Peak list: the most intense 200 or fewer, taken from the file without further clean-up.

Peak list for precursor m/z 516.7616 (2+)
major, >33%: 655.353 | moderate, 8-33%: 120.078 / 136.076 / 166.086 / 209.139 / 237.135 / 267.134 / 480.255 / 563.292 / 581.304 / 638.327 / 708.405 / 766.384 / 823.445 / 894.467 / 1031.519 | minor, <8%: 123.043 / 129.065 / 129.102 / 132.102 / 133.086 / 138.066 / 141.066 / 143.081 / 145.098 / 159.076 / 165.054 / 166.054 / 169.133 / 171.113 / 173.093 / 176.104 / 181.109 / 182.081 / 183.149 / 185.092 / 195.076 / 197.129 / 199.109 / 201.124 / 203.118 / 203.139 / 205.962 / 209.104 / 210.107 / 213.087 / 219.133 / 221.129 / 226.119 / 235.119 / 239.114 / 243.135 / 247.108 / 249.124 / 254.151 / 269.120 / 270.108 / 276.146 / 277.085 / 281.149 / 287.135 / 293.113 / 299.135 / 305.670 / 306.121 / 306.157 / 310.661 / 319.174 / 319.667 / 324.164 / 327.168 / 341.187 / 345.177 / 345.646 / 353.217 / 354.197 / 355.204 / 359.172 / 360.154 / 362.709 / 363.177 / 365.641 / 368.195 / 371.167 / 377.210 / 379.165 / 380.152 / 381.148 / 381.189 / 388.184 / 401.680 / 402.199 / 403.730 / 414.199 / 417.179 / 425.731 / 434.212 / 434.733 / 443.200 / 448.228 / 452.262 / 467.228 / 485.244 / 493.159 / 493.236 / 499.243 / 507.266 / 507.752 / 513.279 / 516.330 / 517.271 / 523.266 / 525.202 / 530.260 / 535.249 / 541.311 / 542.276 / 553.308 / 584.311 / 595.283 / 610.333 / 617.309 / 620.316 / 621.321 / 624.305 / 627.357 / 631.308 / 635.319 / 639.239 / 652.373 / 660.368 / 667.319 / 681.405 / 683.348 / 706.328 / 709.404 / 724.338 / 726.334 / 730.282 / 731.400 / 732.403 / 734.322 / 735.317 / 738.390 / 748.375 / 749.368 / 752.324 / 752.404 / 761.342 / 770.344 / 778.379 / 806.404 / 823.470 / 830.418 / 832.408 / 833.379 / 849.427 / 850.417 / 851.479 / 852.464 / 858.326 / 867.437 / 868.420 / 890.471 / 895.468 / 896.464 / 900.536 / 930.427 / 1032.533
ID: HVSGVTGQTF
Conf.: 0.99
Error: +4.9 ppm | Backbone bonds with an ion: 8 of 9 | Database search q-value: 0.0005 | Species: Homo sapiens
Annotated peaks: 166.086 (y1); 209.139 (a2); 237.135 (b2); 249.124 (y2-H2O); 267.134 (y2); 287.135 (int TGQ); 306.157 (b3-H2O); 310.661 (b7-H2O++); 319.667 (b7++); 324.164 (b3); 345.177 (int SGVT); 363.177 (b4-H2O); 381.189 (b4); 388.184 (int TGQT); 452.262 (a5); 480.255 (b5); 507.752 (precursor-H2O++); 535.249 (y5-H2O); 553.308 (a6); 563.292 (b6-H2O); 581.304 (b6); 610.333 (a7); 620.316 (b7-H2O); 621.321 (b7-H2O iso1); 638.327 (b7); 738.390 (a8); 748.375 (b8-H2O); 766.384 (b8); 778.379 (y8-H2O); 849.427 (b9-H2O); 867.437 (b9)

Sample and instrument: The sample was taken from Homo sapiens. These peptides were analyzed without prior protease digestion. MS/MS acquired on Q Exactive.